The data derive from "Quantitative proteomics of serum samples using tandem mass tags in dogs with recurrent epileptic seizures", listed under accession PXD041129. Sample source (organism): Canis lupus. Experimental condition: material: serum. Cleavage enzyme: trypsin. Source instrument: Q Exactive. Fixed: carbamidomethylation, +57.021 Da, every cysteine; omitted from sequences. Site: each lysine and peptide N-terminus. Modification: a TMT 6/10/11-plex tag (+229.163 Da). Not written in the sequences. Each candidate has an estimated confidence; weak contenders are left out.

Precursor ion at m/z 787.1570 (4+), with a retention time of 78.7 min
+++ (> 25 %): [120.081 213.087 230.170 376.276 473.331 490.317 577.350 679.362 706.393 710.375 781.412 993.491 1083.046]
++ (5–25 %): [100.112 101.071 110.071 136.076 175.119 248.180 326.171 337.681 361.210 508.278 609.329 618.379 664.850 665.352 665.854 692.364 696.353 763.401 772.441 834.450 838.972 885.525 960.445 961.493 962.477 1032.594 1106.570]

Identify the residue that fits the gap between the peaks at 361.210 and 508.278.
Gap 147.068: phenylalanine (F), residue mass 147.068.

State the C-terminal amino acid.
It is lysine (K).

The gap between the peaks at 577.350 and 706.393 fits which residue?
The residue matching the gap of 129.043 is glutamate (E), residue mass 129.043.

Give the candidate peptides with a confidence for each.
MFTTAPDLVNKEDEDFQESNK
Estimated probability: 0.99
Could also be: nothing close

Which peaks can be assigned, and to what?
101.071 is imm(Q); 120.081 is imm(F); 213.087 is int. PD; 230.170 is tag ion; 326.171 is int. PDL; 361.210 is b(1); 376.276 is y(1); 490.317 is y(2); 508.278 is b(2); 577.350 is y(3); 609.329 is b(3); 692.364 is b(4)-H2O; 706.393 is y(4); 710.375 is b(4); 763.401 is b(5)-H2O; 781.412 is b(5); 834.450 is y(5); 838.972 is b(11)++; 962.477 is y(12)-NH3++; 993.491 is b(7); 1083.046 is b(15)++; 1106.570 is b(8)

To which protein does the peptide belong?
Ceruloplasmin (CP, A0A8C0S5L9), residues 599 to 619 (other genes whose proteins hold it: 1).

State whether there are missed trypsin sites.
1 skipped, after K11.

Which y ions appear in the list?
y1, y2, y3, y4 and y5.

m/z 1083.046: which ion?
At m/z 1083.046 the ion is b(15)++, which denotes the first 15 residues (MFTTAPDLVNKEDED), charge 2+.